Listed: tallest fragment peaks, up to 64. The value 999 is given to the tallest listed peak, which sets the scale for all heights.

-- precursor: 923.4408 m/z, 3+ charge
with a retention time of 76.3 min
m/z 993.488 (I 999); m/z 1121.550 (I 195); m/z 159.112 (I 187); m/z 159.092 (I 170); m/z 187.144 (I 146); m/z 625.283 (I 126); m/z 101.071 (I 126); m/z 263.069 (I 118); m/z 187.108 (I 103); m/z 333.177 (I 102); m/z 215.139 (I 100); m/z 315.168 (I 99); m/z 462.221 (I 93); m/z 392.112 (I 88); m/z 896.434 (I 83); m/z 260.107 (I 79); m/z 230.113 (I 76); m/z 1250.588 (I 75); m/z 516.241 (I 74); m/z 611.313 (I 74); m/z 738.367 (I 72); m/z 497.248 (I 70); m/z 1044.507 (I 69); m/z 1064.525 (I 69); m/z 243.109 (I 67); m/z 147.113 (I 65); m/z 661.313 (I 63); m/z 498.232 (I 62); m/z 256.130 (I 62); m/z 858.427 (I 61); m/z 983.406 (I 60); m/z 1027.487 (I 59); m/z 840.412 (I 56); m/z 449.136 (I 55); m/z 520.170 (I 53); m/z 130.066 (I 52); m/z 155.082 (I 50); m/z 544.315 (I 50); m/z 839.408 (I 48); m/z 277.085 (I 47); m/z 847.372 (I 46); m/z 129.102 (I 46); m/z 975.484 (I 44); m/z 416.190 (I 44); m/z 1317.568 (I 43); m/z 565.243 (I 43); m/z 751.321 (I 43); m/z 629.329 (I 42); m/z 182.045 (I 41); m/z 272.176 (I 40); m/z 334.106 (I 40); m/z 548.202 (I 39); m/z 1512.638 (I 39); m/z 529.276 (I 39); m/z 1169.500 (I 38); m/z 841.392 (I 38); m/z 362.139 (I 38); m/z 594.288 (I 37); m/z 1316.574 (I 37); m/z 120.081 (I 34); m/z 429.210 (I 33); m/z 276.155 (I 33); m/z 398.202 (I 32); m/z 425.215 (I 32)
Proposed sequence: SVQNSITQWIVDM[Oxidation]EGAPGTLYEGEK
Reliability: high
Theoretical neutral mass: 2767.3011 Da; Precursor mass error: -0.2 ppm; Source protein: Ubiquitin-conjugating enzyme E2 W (UBE2W, Q96B02)
Assigned peaks:
- 993.49: y9
- 1121.55: y11
- 159.11: a2
- 159.09: imm(W)
- 187.14: internal IT-CO
- 625.28: y5
- 101.07: imm(Q)
- 263.07: internal DM[Oxidation]
- 187.11: b2
- 333.18: y3
- 215.14: internal IT
- 315.17: b3
- 462.22: y4
- 392.11: internal DM[Oxidation]E
- 896.43: y8
- 230.11: internal TQ
- 1250.59: y12
- 516.24: b5
- 611.31: b6-H2O
- 738.37: y6
- 497.25: y9 2+
- 1044.51: b9
- 1064.53: y10
- 243.11: internal QN
- 147.11: y1
- 498.23: b5-H2O
- 256.13: internal PGT
- 858.43: b8
- 1027.49: b9-NH3
- 449.14: internal DM[Oxidation]EG
- 130.07: y2-NH3 2+
- 155.08: internal PG
- 839.41: y7
- 277.09: internal M[Oxidation]E
- 129.10: y1-H2O
- 975.48: y9-H2O
- 416.19: internal TQW
- 629.33: b6
- 334.11: internal M[Oxidation]EG
- 1512.64: y14
- 529.28: internal ITQW
- 362.14: internal VDM[Oxidation]
- 429.21: b4
- 276.16: y2

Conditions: Taxonomy: Homo sapiens. The study develops a proteomic method to map SUMO2 modification sites on a proteome-wide scale. Human cells expressing 6His-tagged SUMO2 with a T90K mutation were used; SUMO2-conjugated proteins were purified and digested, and diGly-lysine remnant peptides were immunoprecipitated and analysed by LC-MS/MS, with heat shock among the conditions. Experimental condition: material: cells; method: Q Exactive LC-MS/MS. The technique used to fragment the peptides was HCD.